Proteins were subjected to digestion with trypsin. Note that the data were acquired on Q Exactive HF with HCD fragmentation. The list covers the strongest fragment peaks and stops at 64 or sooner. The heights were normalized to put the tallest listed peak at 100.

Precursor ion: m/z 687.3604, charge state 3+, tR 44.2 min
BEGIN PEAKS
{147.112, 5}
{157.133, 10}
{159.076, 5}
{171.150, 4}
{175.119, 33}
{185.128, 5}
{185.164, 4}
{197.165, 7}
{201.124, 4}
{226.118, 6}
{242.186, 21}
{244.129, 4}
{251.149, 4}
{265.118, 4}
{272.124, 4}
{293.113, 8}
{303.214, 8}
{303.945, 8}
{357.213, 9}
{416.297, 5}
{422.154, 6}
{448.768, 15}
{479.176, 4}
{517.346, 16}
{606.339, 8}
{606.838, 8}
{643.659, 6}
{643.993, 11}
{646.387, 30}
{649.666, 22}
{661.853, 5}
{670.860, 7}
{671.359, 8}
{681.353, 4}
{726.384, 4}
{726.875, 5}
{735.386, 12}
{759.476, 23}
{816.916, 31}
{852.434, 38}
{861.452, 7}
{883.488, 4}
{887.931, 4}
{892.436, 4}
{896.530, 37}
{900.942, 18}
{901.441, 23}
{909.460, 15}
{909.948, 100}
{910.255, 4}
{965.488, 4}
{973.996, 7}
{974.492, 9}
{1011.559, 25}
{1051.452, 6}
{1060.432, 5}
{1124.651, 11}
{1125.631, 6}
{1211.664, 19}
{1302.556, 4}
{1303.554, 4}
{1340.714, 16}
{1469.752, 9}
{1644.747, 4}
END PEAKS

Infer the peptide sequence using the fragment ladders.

The neutral mass is 2059.059 Da for the 3+ precursor at m/z 687.3604.

y-ion ladder, read starting at the C-terminus, from H2O plus a proton (19.018):
y1 175.119: +156.101 = R
y2 303.214: +128.095 = K
y3 416.297: +113.083 = L/I
y4 517.346: +101.049 = T
y5 646.387: +129.041 = E
y6 759.476: +113.089 = L/I
y7 896.530: +137.054 = H
y8 1011.559: +115.029 = D
y9 1124.651: +113.092 = L/I
y10 1211.664: +87.013 = S
y11 1340.714: +129.050 = E
y12 1469.752: +129.038 = E
Beyond the last y ion, up to the whole peptide (MH+): 590.31 = an unresolved gap

b series, N-terminal end first, starting from the mass of a proton (1.007):
b2 242.186: +241.179 = tentatively K + L/I, order unknown
b3 357.213: +115.027 = maybe D

b 357.213 plus y 1469.752 differs from the neutral mass plus two protons by 234.11 = tentatively A + Y, or F + S, or H + P, order unknown

The steps fix {241.179}{115.027}{234.11}EESLDHLETLKR, where a mass stands for residues that they leave open. Read L as L or I.

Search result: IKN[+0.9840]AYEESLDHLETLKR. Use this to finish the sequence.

241.179 = IK (calculated 241.179)
115.027 = N[+0.9840] (calculated 115.027)
234.11 = AY (calculated 234.100)
The peptide's calculated mass is 2059.059 Da.

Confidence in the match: 99%
Marked peaks:
| m/z | ion |
|---|---|
| 175.119 | y1 |
| 201.124 | SL internal |
| 242.186 | b2 |
| 244.129 | KN[+0.9840] internal |
| 251.149 | HL internal |
| 265.118 | YE-CO internal |
| 293.113 | YE internal |
| 303.214 | y2 |
| 357.213 | b3 |
| 416.297 | y3 |
| 422.154 | YEE internal |
| 448.768 | y7++ |
| 479.176 | N[+0.9840]AYE internal |
| 517.346 | y4 |
| 606.339 | y10++ |
| 606.838 | y10++ iso1 |
| 646.387 | y5 |
| 649.666 | y16+++ |
| 661.853 | y11-H2O++ |
| 670.860 | y11++ |
| 671.359 | y11++ iso1 |
| 681.353 | p-H2O+++ |
| 726.384 | y12-H2O++ |
| 726.875 | y12-NH3++ |
| 735.386 | y12++ |
| 759.476 | y6 |
| 816.916 | y13++ |
| 852.434 | y14++ |
| 896.530 | y7 |
| 900.942 | y15-H2O++ |
| 901.441 | y15-NH3++ |
| 909.948 | y15++ |
| 965.488 | y16-NH3++ |
| 973.996 | y16++ |
| 974.492 | y16++ iso1 |
| 1011.559 | y8 |
| 1124.651 | y9 |
| 1211.664 | y10 |
| 1340.714 | y11 |
| 1469.752 | y12 |